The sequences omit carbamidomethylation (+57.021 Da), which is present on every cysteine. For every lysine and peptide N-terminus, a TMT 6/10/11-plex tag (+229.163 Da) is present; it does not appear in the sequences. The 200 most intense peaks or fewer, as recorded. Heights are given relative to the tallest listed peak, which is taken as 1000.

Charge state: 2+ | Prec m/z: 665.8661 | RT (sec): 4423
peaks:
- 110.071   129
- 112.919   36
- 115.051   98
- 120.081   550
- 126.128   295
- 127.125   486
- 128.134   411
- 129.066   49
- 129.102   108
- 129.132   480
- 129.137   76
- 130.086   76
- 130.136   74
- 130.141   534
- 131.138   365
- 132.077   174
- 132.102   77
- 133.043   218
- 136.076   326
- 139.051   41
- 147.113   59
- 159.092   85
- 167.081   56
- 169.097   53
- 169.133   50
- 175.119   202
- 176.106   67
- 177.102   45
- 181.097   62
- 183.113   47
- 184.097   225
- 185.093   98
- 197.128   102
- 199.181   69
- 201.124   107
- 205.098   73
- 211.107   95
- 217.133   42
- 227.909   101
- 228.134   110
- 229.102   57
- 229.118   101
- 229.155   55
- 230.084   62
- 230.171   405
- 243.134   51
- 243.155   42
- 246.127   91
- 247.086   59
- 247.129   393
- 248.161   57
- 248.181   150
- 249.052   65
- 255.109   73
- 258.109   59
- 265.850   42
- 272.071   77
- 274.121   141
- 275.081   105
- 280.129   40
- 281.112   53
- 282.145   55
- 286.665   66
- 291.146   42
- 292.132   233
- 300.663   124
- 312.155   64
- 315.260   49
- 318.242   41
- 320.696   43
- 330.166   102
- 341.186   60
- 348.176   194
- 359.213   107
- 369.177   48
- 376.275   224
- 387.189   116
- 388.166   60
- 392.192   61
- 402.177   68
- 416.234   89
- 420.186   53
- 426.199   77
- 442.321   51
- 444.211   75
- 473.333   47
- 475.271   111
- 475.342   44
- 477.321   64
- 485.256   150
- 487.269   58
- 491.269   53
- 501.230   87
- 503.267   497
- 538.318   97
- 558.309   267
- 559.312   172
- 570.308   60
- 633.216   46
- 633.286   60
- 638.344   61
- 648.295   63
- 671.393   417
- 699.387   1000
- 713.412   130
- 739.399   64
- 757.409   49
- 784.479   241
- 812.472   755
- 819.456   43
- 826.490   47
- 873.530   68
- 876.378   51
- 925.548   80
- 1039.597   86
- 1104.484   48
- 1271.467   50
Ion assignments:
* 132.102 = y(1) +L
* 292.132 = y(2) +C
* 359.213 = b(1) +E
* 416.234 = b(2) +G
* 503.267 = b(3) +S
* 699.387 = b(5) +PV
* 812.472 = b(6) +L
* 925.548 = b(7) +L
* 1039.597 = b(8) +N
* 274.121 = y(2)-H2O
* 388.166 = y(3)-H2O
* 485.256 = b(3)-H2O
* 475.271 = a(3)
* 671.393 = a(5)
* 784.479 = a(6)
* 133.043 = immonium C(cam)
* 230.171 = tag ion
* 126.128 = reporter
* 127.125 = reporter
* 128.134 = reporter
* 129.132 = reporter
* 129.137 = reporter
* 130.136 = reporter
* 130.141 = reporter
* 131.138 = reporter
Top hit: EGSPVLLNCL, confident
Modified residues: only the fixed ones
Monoisotopic mass: 1329.7165 Da
Explained intensity: 47%
Bond coverage: 8 of 9
Species: Homo sapiens
Neutral mass: 1329.718 Da
Peptide ends: one end was not made by the enzyme
Stretches of unproven order: P4-V5

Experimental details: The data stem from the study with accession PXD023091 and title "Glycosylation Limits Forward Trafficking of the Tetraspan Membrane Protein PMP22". organism=Homo sapiens. Recorded for this sample: strain: HEK293; material: cell lysate; treatment: anti-myc co-immunoprecipitation (PMP22 bait); extract: anti-myc immunoprecipitate; method: TMT 6-plex, MudPIT LC-MS/MS. Proteins were digested with trypsin. These are HCD spectra.